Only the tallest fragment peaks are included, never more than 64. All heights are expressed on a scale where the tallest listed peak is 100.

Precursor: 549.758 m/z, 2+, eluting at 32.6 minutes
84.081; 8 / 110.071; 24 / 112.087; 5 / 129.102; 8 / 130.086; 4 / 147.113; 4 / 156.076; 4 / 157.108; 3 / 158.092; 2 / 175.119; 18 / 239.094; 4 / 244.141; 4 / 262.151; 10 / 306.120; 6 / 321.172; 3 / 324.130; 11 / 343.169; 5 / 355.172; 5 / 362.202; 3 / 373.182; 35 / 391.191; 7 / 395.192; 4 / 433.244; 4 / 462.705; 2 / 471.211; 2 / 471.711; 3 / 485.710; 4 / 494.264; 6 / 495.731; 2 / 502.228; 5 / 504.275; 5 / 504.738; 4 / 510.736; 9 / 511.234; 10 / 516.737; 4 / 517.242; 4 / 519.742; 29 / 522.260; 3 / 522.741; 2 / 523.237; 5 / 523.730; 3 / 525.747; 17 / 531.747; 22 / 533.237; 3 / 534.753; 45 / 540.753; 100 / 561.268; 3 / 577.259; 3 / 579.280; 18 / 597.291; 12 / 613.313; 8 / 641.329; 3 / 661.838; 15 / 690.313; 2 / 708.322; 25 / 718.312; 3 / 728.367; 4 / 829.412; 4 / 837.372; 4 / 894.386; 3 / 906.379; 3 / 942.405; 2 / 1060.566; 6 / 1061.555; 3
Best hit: KLLEGEESR and a calcium ion in place of two protons (+37.947 Da), position not fixed by the fragments
Est. probability: 0.90
Runners-up: none found
Marked peaks: 84.08 (K-NH3 immonium) | 112.09 (R-NH3 immonium) | 157.11 (y1-H2O) | 158.09 (y1-NH3) | 175.12 (y1) | 244.14 (y2-H2O) | 262.15 (y2) | 373.18 (y3-H2O) | 391.19 (y3) | 462.71 (b8^2) | 485.71 (y8^2) | 494.26 (a4) | 502.23 (y4-H2O) | 522.26 (b4) | 540.75 (prec-H2O^2) | 561.27 (b5-H2O) | 577.26 (y5) | 579.28 (b5) | 690.31 (b6-H2O) | 708.32 (b6) | 837.37 (b7) | 906.38 (b8-H2O)

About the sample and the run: Organism: Homo sapiens. The sample: strain: MiaPaCa-2; material: cell lysate immunoprecipitate; genotype: Flag-NUPR1 overexpression; treatment: control (complete DMEM); time: 24 h; extract: anti-Flag immunoprecipitation. Digested with trypsin. Which instrument and fragmentation? Q Exactive Plus and HCD.